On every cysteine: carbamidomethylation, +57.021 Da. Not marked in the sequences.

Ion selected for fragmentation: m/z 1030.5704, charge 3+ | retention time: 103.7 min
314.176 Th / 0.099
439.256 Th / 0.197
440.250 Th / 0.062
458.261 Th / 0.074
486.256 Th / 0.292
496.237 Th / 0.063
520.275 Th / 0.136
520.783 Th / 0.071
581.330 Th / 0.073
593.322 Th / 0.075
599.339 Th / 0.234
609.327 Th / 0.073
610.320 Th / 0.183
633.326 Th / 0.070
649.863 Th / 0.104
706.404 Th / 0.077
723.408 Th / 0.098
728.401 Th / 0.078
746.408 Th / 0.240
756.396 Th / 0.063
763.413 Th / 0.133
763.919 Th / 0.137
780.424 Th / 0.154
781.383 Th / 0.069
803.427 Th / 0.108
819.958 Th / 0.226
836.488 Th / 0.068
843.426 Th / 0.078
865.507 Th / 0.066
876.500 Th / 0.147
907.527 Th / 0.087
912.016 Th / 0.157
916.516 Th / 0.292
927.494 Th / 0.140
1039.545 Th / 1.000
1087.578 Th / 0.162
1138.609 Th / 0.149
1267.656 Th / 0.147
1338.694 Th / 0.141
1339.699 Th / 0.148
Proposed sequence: LSEGVIFGIGNPLLDIIAEVPVSFLEGYK
Match confidence: 0.99
Mods: none; Molecular formula: C146H229N31O42; Calculated mass: 3088.6736 Da; Intensity explained: 63%; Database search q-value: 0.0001
Matched peaks: 439.256 = int. PLLD, 458.261 = a_5, 486.256 = b_5, 496.237 = y_4, 520.275 = y_9 2+, 581.330 = b_6-H2O, 599.339 = b_6, 609.327 = y_5, 728.401 = b_7-H2O, 746.408 = b_7, 756.396 = y_6, 803.427 = b_8, 843.426 = y_7, 916.516 = b_9, 1039.545 = y_9, 1087.578 = b_11, 1138.609 = y_10, 1267.656 = y_11, 1338.694 = y_12, 1339.699 = y_12 isotope

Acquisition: Sample species: Adineta vaga. The sample: material: whole animal soluble protein extract. Digestion of the proteins employed trypsin. MS instrument: timsTOF Pro.